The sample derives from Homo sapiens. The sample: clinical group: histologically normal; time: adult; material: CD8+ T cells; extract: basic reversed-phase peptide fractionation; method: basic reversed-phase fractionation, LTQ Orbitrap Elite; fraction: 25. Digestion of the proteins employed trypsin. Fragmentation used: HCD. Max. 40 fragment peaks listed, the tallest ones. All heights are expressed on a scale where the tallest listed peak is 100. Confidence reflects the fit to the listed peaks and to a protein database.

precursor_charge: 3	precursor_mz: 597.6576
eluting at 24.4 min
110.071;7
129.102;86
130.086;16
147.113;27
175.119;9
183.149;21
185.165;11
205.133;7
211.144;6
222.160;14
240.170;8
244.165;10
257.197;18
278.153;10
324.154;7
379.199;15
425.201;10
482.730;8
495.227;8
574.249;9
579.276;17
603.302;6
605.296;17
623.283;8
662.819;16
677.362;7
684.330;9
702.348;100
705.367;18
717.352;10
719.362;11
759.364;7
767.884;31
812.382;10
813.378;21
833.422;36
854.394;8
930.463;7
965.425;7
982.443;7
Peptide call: KKPLSGNHVQPPETMK (near certain, 99%)
Modified residues: none | Mass error: +0.0 ppm | Source protein: PHD finger protein 11 (PHF11, Q9UIL8) | Position in protein: 181-196 | Taxon: Homo sapiens | Measured neutral mass: 1789.951 Da | Order taken from the database: S5-Q10, P12-E13
Peak identities: [(147.113, "y1"), (278.153, "y2"), (379.199, "y3"), (605.296, "y5"), (702.348, "y6"), (662.819, "y12(2+)"), (719.362, "y13(2+)"), (767.884, "y14(2+)"), (257.197, "b2"), (129.102, "b2(2+)"), (130.086, "y1-NH3"), (813.378, "y7-NH3"), (240.170, "b2-NH3"), (183.149, "internal PL-CO"), (211.144, "internal PL"), (324.154, "internal PPE"), (425.201, "internal PPET"), (110.071, "Imm-H")]